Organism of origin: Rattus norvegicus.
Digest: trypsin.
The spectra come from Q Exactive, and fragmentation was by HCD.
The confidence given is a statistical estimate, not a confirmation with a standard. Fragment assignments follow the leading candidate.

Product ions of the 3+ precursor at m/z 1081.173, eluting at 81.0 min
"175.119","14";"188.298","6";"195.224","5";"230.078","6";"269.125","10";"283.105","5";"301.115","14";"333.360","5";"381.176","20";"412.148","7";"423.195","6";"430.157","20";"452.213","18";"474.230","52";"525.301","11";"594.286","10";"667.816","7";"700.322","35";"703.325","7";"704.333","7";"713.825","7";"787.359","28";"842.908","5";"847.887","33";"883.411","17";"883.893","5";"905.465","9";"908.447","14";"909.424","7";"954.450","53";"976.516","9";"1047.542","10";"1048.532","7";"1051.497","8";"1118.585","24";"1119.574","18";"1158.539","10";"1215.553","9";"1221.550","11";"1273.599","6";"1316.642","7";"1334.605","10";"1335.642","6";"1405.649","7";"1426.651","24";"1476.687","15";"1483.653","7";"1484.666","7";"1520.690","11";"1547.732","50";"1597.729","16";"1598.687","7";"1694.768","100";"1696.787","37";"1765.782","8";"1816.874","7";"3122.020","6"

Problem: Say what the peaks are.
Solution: y1 at 175.119; b3 at 230.078; int(PGGG) at 269.125; b4-H2O at 283.105; b4 at 301.115; int(DAPP) at 381.176; b5-H2O at 412.148; int(PGGGPG) at 423.195; b5 at 430.157; int(PPGEA) at 452.213; y4 at 474.230; int(PLKDA) at 525.301; b13-H2O++ at 594.286; b14++ at 667.816; y6 at 700.322; b15++ at 703.325; y16++ at 713.825; y7 at 787.359; b19-NH3++ at 842.908; y20++ at 847.887; b9 at 883.411; b21++ at 908.447; b10 at 954.450; b11 at 1051.497; y12 at 1158.539; y13 at 1215.553; b14 at 1334.605; b15 at 1405.649; y16 at 1426.651; b16 at 1476.687; y17 at 1483.653; y17 13C at 1484.666; b17 at 1547.732; y19 at 1597.729; y20 at 1694.768; y21 at 1765.782

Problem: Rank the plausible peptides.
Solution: DGGAEPLKDAPPGEAAAPGGGPGGGGSGGLSPEPSDR, very high